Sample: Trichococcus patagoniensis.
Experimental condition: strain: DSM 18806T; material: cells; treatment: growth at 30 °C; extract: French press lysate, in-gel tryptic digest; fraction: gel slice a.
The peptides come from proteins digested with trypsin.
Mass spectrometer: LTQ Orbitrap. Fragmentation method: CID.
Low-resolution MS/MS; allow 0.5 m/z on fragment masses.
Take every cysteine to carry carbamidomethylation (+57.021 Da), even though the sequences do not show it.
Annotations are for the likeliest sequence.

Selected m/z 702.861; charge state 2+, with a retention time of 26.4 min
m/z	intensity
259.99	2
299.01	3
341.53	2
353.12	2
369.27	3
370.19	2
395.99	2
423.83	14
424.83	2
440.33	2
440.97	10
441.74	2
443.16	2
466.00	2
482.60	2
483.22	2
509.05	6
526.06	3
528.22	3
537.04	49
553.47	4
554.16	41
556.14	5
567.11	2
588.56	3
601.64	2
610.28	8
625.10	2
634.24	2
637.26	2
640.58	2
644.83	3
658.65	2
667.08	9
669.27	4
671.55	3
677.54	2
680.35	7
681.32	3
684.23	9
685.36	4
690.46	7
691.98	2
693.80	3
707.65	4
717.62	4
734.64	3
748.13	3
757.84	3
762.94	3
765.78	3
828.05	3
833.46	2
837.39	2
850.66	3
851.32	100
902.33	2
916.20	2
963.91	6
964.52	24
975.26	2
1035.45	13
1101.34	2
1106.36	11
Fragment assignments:
m/z 625.10: y5
m/z 851.32: y7 +PE
m/z 964.52: y8 +L
m/z 1035.45: y9 +A
m/z 1106.36: y10 +A
m/z 610.28: y11 2+ +L
m/z 667.08: y12 2+ +N
m/z 299.01: b3 +ANL
m/z 440.97: b5 +AA
m/z 554.16: b6 +L
m/z 837.39: b9 +PEG
m/z 1101.34: b11 +TY
m/z 353.12: b4-NH3
m/z 423.83: b5-NH3
m/z 634.24: b7-NH3
m/z 693.80: parent-H2O 2+
m/z 424.83: b5-NH3 M+1
Best hit: ANLAALPEGTYER 99%
Modifications: none
Chemical formula: C61H97N17O21
Calculated mass: 1403.7045 Da
Intensity explained: 57%
Bonds covered: 9 of 12
Species: Trichococcus patagoniensis
Precursor neutral mass: 1403.707 Da
Order not shown by the fragments: P7-E8, T10-Y11, E12-R13